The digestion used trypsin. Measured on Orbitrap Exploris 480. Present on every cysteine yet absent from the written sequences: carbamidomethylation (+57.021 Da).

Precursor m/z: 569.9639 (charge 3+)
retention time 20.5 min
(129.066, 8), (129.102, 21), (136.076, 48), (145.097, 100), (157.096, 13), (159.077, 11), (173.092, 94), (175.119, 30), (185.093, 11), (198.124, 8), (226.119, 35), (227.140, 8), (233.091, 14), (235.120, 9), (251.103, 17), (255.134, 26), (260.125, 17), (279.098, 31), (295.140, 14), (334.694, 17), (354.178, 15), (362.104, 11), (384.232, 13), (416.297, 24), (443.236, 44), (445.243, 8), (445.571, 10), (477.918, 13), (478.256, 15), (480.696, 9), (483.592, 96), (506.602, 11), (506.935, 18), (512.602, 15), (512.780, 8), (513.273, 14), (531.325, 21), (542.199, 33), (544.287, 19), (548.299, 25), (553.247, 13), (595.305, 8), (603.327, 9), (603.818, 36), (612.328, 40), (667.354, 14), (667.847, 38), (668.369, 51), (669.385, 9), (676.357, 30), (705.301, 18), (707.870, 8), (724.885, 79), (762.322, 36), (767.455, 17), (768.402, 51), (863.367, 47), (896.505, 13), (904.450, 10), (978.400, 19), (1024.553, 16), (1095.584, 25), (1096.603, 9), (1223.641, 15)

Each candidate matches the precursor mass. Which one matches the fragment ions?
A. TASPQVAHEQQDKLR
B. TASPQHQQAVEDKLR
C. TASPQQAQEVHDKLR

(C)
b and y ions matched to peaks: 10 for A, 10 for B and 17 for C.

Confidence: secure, 99%
Annotation: {"a2": 145.097, "int. SP-CO": 157.096, "int. AS": 159.077, "b2": 173.092, "y1": 175.119, "int. SP": 185.093, "int. PQ-CO": 198.124, "int. PQ": 226.119, "b3": 260.125, "y5^2": 334.694, "int. PQQ": 354.178, "y6^2": 384.232, "y3": 416.297, "y12^3": 483.592, "y13^3": 512.602, "y8^2": 512.780, "y4": 531.325, "y9^2": 548.299, "y10-H2O^2": 603.327, "y10-NH3^2": 603.818, "y10^2": 612.328, "y11-H2O^2": 667.354, "y11-NH3^2": 667.847, "y11^2": 676.357, "y12^2": 724.885, "y6": 767.455, "y13^2": 768.402, "y8": 1024.553, "y9": 1095.584, "y10": 1223.641}